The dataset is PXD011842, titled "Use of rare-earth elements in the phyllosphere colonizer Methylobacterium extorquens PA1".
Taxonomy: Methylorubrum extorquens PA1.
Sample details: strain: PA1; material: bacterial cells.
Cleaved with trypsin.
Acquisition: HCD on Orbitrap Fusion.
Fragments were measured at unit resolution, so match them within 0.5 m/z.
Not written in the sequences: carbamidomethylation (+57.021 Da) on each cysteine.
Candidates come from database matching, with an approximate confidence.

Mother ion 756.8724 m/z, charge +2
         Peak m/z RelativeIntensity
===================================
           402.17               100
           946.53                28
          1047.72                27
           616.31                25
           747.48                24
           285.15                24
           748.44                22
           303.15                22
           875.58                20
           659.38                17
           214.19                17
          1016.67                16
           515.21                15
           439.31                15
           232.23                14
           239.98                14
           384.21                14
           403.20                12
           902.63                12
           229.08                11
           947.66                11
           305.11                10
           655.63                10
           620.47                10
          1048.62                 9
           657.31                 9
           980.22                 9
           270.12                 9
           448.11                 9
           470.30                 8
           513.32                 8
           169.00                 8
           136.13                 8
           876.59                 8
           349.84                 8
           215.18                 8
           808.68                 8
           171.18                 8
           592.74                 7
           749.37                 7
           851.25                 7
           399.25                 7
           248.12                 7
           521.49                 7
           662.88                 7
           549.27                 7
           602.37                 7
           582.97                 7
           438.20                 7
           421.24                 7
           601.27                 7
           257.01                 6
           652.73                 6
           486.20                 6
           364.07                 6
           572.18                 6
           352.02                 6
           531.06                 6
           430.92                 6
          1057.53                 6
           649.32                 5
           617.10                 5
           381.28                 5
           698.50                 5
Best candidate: SGSAYTAQMTLPGTK
Confidence in the match: confident
Elemental formula: C64H105N17O23S | Calculated mass: 1511.7290 Da | Precursor error: +0.8 ppm
Annotated peaks:
Y immonium: 136.13
b3-H2O: 214.19
b3: 232.23
y2: 248.12
b4-H2O: 285.15
b4: 303.15
y3: 305.11
y4-H2O: 384.21
y4: 402.17
y4+i: 403.20
b5-H2O: 448.11
y5: 515.21
b6-H2O: 549.27
y6: 616.31
y7: 747.48
y8: 875.58
y8+i: 876.59
y9: 946.53
y9+i: 947.66
y10: 1047.72
y10+i: 1048.62